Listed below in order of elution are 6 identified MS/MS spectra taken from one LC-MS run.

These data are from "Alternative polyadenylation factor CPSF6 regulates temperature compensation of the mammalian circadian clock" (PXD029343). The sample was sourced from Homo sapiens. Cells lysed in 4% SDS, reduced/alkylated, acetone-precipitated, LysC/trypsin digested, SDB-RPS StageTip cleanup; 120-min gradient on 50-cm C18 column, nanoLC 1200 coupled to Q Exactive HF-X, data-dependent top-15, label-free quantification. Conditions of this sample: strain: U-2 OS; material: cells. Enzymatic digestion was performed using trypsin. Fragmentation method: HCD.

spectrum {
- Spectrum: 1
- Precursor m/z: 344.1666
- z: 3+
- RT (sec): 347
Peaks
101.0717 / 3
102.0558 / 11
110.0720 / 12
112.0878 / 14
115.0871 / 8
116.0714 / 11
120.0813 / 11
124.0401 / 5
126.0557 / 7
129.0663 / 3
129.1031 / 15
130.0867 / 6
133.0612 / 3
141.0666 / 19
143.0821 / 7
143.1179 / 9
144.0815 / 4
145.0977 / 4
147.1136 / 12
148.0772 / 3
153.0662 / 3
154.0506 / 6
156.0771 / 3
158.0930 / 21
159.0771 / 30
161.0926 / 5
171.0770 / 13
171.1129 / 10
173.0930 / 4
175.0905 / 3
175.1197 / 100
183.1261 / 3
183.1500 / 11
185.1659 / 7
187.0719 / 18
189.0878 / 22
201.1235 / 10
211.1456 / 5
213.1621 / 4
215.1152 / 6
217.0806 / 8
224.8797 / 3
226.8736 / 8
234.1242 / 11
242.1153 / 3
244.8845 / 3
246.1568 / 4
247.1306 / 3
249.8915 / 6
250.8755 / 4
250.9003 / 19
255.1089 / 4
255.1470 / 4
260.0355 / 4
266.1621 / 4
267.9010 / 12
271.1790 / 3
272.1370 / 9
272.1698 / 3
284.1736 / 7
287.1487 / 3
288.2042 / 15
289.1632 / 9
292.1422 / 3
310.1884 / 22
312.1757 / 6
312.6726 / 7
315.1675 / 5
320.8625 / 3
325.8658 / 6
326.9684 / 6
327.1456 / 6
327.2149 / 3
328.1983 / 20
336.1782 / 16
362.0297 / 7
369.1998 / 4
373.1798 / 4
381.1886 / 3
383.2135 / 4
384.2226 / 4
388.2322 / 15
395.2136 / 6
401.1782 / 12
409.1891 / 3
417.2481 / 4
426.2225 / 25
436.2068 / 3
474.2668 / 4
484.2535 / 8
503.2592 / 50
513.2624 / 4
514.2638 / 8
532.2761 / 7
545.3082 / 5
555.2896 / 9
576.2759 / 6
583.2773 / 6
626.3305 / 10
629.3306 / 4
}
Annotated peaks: y1+ +K (147.1136), y2+ +H (284.1736), y4+ +AE (484.2535), y5+ +A (555.2896), y6+ +A (626.3305), b2+ +SE (217.0806), y1-H2O+ (129.1031), y1-NH3+ (130.0867), y2-H2O+ (266.1621), a2+ (189.0878), E immonium (102.0558), H immonium (110.0720)
Top hit: SESTAAAEHK
P(correct): 0.90
Modified residues: none
Chemical formula: C41H67N13O18
Monoisotopic mass: 1029.4727 Da
Intensity explained: 13%

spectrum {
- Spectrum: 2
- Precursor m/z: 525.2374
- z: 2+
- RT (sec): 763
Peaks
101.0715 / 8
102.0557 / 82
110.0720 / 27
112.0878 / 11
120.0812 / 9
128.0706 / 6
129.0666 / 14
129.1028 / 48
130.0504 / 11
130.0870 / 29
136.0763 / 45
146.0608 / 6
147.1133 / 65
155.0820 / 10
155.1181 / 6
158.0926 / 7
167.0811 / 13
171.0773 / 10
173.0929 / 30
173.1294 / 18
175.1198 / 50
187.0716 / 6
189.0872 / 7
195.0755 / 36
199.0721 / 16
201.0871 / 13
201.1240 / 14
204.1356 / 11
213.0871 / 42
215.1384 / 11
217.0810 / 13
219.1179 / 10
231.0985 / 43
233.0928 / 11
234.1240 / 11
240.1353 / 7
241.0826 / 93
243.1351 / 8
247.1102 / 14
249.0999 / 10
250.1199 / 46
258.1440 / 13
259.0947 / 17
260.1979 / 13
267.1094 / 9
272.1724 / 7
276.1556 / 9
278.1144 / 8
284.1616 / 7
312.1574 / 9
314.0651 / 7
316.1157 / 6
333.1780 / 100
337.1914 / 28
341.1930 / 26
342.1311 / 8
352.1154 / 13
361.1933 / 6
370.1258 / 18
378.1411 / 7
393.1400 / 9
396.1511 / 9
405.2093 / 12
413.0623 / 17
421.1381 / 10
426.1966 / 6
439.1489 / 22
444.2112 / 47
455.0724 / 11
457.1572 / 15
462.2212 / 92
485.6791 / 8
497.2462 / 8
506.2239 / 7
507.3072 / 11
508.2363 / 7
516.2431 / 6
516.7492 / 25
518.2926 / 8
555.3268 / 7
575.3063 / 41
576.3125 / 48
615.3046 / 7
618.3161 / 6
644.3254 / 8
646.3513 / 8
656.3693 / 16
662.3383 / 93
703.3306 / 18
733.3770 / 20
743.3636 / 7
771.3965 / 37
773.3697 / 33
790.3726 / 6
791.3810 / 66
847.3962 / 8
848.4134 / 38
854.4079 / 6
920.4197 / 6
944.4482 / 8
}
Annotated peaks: y1+ +K (147.1133), y2+ +E (276.1556), y3+ +G (333.1780), y4+ +E (462.2212), y5+ +I (575.3063), y6+ +S (662.3383), y7+ +E (791.3810), y8+ +E (920.4197), b2+ +EE (259.0947), y1-H2O+ (129.1028), y1-NH3+ (130.0870), y2-H2O+ (258.1440), y4-H2O+ (444.2112), y6-H2O+ (644.3254), y7-H2O+ (773.3697), b2-H2O+ (241.0826), b3-H2O+ (370.1258), b4-H2O+ (457.1572), a1+ (102.0557), a2+ (231.0985), internal-SI-CO (173.1294), internal-EG (187.0716), internal-ES-CO (189.0872), internal-ES-H2O (199.0721), internal-SI (201.1240), internal-IE-CO (215.1384), internal-ES (217.0810), internal-IE (243.1351), internal-EGE (316.1157)
Top hit: EEESIEGEK
P(correct): 0.99
Modified residues: none
Chemical formula: C42H68N10O21
Monoisotopic mass: 1048.4560 Da
Intensity explained: 49%

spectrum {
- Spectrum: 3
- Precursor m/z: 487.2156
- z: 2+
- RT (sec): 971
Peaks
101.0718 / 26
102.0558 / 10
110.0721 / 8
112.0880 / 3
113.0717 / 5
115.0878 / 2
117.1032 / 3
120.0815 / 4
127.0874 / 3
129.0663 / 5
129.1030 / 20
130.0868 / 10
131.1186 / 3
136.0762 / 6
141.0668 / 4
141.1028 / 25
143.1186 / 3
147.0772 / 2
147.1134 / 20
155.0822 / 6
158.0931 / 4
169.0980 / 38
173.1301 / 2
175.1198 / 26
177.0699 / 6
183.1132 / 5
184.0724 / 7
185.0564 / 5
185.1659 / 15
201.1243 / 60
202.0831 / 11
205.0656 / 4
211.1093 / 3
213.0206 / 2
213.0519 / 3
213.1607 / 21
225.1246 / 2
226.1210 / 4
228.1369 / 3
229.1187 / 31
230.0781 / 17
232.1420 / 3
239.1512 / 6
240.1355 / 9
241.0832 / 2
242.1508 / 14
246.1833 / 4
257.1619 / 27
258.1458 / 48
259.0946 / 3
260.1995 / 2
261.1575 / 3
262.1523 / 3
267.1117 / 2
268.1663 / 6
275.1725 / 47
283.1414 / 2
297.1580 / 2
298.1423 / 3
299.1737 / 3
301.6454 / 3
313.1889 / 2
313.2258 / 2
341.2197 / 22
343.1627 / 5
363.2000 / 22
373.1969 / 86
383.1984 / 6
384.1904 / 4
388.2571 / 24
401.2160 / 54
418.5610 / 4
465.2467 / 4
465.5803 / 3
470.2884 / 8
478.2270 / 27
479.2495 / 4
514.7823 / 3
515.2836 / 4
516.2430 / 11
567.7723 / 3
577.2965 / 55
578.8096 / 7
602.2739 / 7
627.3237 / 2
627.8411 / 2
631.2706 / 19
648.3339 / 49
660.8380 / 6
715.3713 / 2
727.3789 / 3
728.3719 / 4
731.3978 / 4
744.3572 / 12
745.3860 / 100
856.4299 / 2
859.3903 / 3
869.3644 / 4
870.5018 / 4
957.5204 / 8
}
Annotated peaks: y1+ +R (175.1198), y3+ +PE (401.2160), y4+ +D (516.2430), y5+ +D (631.2706), y6+ +L (744.3572), y7+ +D (859.3903), b2+ +ND (230.0781), b3+ +L (343.1627), y1-NH3+ (158.0931), y3-NH3+ (384.1904), b2-NH3+ (213.0519), a2+ (202.0831), E immonium (102.0558), R-NH3 immonium (112.0880)
Top hit: NDLDDPER
P(correct): 0.90
Modified residues: none
Chemical formula: C38H60N12O18
Monoisotopic mass: 972.4149 Da
Intensity explained: 15%

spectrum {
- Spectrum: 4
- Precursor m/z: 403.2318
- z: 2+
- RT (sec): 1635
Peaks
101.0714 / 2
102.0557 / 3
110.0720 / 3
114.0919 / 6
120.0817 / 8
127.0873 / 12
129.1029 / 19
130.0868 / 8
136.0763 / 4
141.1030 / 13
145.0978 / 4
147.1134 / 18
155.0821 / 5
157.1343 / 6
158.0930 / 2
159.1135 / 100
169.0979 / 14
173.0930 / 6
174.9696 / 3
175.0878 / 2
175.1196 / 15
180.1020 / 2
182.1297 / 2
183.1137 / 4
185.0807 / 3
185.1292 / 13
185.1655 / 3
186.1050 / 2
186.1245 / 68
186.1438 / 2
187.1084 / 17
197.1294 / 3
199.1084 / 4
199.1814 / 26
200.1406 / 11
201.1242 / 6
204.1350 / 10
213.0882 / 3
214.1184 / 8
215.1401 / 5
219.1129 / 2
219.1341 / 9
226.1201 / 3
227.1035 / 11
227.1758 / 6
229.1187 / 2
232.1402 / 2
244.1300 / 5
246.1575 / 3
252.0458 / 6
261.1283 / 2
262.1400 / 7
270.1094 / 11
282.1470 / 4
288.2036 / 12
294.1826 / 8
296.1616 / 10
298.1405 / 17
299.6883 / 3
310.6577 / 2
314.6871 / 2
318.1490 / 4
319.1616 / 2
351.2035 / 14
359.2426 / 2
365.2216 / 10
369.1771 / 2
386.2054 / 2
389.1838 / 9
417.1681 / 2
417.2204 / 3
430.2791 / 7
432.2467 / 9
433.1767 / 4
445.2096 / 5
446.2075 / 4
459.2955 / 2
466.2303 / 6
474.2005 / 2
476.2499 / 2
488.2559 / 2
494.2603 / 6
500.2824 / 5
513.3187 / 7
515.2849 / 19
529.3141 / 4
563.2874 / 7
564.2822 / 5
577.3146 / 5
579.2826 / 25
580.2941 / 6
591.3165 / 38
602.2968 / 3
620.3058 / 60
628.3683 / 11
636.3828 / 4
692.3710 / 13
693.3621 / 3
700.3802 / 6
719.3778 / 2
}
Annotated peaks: y1+ +K (147.1134), y2+ +D (262.1400), y4+ +GL (432.2467), y5+ +M(ox) (579.2826), y6+ +I (692.3710), b2+ +II (227.1758), y1-H2O+ (129.1029), y1-NH3+ (130.0868), y2-H2O+ (244.1300), y5-CH4SO+ (515.2849), y6-CH4SO+ (628.3683), a2+ (199.1814)
Top hit: IIM(ox)GLDK
P(correct): 0.90
Modified residues: oxidation on M3
Chemical formula: C35H64N8O11S
Monoisotopic mass: 804.4415 Da
Intensity explained: 19%
Likely interfering peptide: SVGPDFGK (2+, m/z 403.71): b2+ (187.1084), y2+ (204.1350), y3+ (351.2035), y4+ (466.2303), y5+ (563.2874), y6+ (620.3058), y7+ (719.3778)

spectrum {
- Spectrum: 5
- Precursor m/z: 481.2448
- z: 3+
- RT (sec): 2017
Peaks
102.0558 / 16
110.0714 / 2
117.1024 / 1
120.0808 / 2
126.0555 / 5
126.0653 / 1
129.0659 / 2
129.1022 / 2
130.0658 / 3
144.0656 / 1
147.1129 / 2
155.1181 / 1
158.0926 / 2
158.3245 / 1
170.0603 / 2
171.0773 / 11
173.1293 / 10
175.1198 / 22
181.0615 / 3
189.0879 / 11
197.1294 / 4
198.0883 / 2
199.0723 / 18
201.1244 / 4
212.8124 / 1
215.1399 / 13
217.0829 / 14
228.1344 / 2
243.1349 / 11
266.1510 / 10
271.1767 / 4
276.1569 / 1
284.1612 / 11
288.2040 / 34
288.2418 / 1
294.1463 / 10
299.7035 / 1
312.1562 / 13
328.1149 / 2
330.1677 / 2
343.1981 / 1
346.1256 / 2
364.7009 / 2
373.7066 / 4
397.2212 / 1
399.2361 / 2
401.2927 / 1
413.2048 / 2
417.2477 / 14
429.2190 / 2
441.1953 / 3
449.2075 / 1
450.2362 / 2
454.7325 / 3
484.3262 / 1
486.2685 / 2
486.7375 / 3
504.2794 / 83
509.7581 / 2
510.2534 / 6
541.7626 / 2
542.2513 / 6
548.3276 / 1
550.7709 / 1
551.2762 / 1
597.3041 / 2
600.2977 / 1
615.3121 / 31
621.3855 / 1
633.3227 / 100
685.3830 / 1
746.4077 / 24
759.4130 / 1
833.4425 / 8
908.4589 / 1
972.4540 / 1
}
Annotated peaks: y1+ +R (175.1198), y2+ +I (288.2040), y3+ +I (401.2927), y4+ +M(ox) (548.3276), y5+ +H (685.3830), y5++ (343.1981), y7++ +GD (429.2190), y8+ +D (972.4540), y8++ (486.7375), y9++ +Q (550.7709), y10++ +V (600.2977), b2+ +EI (243.1349), y1-NH3+ (158.0926), y2-NH3+ (271.1767), y4-CH4SO+ (484.3262), y4-NH3++ (266.1510), y5-CH4SO+ (621.3855), y7-CH4SO++ (397.2212), y8-CH4SO+ (908.4589), y8-CH4SO++ (454.7325), y9-H2O++ (541.7626), y9-NH3++ (542.2513), a1+ (102.0558), a2+ (215.1399), H immonium (110.0714), y9++ isotope (551.2762)
Top hit: EIVQDGDHM(ox)IIR
P(correct): 0.99
Modified residues: oxidation on M9
Chemical formula: C60H100N18O21S
Monoisotopic mass: 1440.7031 Da
Intensity explained: 25%

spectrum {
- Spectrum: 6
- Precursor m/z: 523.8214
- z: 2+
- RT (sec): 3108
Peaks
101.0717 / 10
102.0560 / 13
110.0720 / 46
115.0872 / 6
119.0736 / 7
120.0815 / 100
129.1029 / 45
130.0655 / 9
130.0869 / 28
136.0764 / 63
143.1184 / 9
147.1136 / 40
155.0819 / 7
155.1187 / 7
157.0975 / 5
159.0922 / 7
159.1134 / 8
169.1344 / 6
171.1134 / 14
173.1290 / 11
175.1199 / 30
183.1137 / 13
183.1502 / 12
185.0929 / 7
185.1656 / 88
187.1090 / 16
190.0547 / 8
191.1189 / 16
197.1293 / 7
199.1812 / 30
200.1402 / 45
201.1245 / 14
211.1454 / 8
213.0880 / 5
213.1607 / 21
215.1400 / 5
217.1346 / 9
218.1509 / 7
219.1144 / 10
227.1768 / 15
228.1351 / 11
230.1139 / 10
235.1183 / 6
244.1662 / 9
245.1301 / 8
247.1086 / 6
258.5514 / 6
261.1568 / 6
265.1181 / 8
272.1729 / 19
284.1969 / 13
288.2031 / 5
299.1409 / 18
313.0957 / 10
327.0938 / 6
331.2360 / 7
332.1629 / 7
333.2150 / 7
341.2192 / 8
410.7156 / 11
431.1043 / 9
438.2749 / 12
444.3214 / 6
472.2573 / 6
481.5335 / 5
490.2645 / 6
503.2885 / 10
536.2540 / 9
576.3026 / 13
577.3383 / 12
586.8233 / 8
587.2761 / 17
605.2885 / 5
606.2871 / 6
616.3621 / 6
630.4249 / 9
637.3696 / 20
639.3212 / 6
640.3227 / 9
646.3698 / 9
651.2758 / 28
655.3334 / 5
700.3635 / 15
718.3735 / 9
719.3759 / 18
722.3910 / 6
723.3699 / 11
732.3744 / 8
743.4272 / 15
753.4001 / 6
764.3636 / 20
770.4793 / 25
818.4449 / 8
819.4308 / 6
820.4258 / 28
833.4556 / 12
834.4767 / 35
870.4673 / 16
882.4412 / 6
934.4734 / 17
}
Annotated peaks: y1+ +K (147.1136), y2+ +A (218.1509), y3+ +L (331.2360), y4+ +L (444.3214), y6+ +SV (630.4249), y8+ +GM(ox) (834.4767), b2+ +LV (213.1607), y1-H2O+ (129.1029), y1-NH3+ (130.0869), y2-H2O+ (200.1402), y2-NH3+ (201.1245), y8-CH4SO+ (770.4793), a2+ (185.1656)
Top hit: LVGM(ox)SVLLAK
P(correct): 0.99
Modified residues: oxidation on M4
Chemical formula: C47H87N11O13S
Monoisotopic mass: 1045.6206 Da
Intensity explained: 25%